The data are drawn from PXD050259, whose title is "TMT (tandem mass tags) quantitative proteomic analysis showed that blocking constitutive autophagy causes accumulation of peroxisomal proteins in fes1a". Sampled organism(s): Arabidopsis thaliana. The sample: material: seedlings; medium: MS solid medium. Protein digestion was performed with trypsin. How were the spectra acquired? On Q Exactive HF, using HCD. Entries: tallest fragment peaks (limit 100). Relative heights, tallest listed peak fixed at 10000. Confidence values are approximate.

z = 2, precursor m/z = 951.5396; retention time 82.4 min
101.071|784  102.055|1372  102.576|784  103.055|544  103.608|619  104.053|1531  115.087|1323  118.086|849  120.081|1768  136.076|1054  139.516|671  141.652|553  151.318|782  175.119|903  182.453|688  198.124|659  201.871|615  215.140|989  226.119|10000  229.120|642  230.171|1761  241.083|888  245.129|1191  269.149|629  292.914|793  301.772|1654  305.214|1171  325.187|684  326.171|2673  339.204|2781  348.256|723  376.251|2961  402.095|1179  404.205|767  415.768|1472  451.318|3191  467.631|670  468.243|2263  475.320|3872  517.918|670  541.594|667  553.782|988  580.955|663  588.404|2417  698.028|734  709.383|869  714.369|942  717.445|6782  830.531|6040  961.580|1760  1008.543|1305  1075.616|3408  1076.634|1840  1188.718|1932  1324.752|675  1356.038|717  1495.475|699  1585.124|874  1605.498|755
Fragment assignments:
ion	m/z
y1	118.09
y6	714.37
b1	376.25
b2	475.32
b3	588.40
b4	717.45
b5	830.53
b6	961.58
b7	1075.62
y2-H2O	229.12
a1	348.26
int(NLP)	325.19
int(LPQ)	339.20
int(PQIE)	468.24
Imm-Q	101.07
Imm-E	102.06
Imm-M	104.05
whole tag	305.21
Candidates, best first:
1. [TMTpro]-AVLELMNLPQIEEV [90%]
Modified residues: a TMTpro tag on the N-terminus | Monoisotopic mass: 1901.0504 Da | Precursor error: +7.5 ppm | Explained intensity: 44% | Cleavages seen: 9 of 13 | Source protein: Glycerol-3-phosphate dehydrogenase [NAD(+)] 2, chloroplastic (GLY1, Q949Q0) | Protein positions: 407-420 | Species: Arabidopsis thaliana | Precursor neutral mass: 1901.065 Da